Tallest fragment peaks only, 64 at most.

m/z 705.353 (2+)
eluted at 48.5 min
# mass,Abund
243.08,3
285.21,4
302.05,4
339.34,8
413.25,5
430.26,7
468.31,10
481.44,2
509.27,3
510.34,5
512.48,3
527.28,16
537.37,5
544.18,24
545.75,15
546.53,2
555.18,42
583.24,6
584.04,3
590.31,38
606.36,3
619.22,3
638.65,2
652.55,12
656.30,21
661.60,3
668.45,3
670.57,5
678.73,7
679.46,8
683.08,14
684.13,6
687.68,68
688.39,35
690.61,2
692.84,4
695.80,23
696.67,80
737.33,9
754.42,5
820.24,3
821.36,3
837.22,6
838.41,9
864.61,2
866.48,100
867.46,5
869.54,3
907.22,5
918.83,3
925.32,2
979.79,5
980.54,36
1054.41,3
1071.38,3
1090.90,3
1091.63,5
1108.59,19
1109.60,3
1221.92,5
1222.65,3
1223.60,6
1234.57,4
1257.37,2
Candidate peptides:
- WDQNPLTSESVK[+6.0201] - confident, 99%
PTMs: a heavy SILAC label on K12
Formula: C55[13C]6H94N16O22
Share of listed intensity explained: 59%
Backbone bonds with an ion: 8 of 11
Taxon: Mus musculus
Precursor neutral mass: 1408.691 Da
Order not fixed by the main ion series: P5-L6, S10-K12
Labelled peaks:
- b2, 302.05
- y3, 339.34
- b3-NH3, 413.25
- b3, 430.26
- y4, 468.31
- b4-NH3, 527.28
- y5-H2O, 537.37
- b4, 544.18
- y10-H2O++, 545.75
- y5, 555.18
- y6, 656.30
- prec-H2O++, 696.67
- b6-NH3, 737.33
- b6, 754.42
- b7-NH3, 838.41
- y8, 866.48
- y8 M+1, 867.46
- b8-NH3, 925.32
- y9, 980.54
- b9-NH3, 1054.41
- b9, 1071.38
- y10-NH3, 1091.63
- y10, 1108.59
- y10 M+1, 1109.60
- y11, 1223.60

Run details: In terms of species, the sample is from Mus musculus. The sample: strain: TtT/GF; material: cultured cells; silac mix: vehicle (light) and SB431542 TGFβ receptor I inhibitor (heavy); fraction: fraction 2. The proteins were cleaved with trypsin. Source instrument: LTQ Orbitrap. Fragment tolerance: 0.5 m/z.